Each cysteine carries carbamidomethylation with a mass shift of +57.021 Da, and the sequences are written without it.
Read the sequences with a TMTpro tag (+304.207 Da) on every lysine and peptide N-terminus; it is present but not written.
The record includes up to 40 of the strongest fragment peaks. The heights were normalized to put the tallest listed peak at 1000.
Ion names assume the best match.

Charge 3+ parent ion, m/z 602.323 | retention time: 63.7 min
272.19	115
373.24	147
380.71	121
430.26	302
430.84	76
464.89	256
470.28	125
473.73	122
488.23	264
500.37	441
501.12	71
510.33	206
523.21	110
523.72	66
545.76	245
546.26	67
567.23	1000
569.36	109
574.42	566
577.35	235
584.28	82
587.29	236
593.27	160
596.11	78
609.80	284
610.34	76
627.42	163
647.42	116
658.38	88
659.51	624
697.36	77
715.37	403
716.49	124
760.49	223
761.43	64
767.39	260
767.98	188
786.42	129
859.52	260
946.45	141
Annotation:
| m/z | ion |
|---|---|
| 272.19 | y2 |
| 373.24 | y3 |
| 430.26 | b5²⁺ |
| 464.89 | y9-H2O²⁺ |
| 470.28 | y4-H2O |
| 473.73 | y9²⁺ |
| 488.23 | y4 |
| 523.21 | y10²⁺ |
| 545.76 | b7²⁺ |
| 569.36 | y5-H2O |
| 574.42 | b8²⁺ |
| 587.29 | y5 |
| 609.80 | b9²⁺ |
| 647.42 | b3 |
| 658.38 | y6 |
| 659.51 | b10²⁺ |
| 697.36 | y7-H2O |
| 715.37 | y7 |
| 716.49 | y7+i |
| 760.49 | b4 |
| 761.43 | b4+i |
| 767.39 | b12²⁺ |
| 786.42 | y8 |
| 859.52 | b5 |
| 946.45 | y9 |
Call: NEVLVCAGAVDTPR (confidence 99%)
Share of listed intensity explained: 64% | Cleavages seen: 10 of 13 | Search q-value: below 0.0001 | Species: Streptomyces formicae | Residues the ladder does not order: N1-V3, P13-R14

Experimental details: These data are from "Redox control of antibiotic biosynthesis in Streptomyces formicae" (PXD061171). Sample organism: Streptomyces formicae. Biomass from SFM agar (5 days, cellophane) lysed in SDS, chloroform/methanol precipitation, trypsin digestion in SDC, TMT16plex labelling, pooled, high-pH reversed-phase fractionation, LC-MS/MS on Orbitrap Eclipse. The sample: material: whole-cell biomass; medium: SFM agar; time: 5 days growth. Digestion was done with trypsin. How were the spectra acquired? On Orbitrap Eclipse, using CID. Fragments were measured at unit resolution, so match them within 0.5 m/z.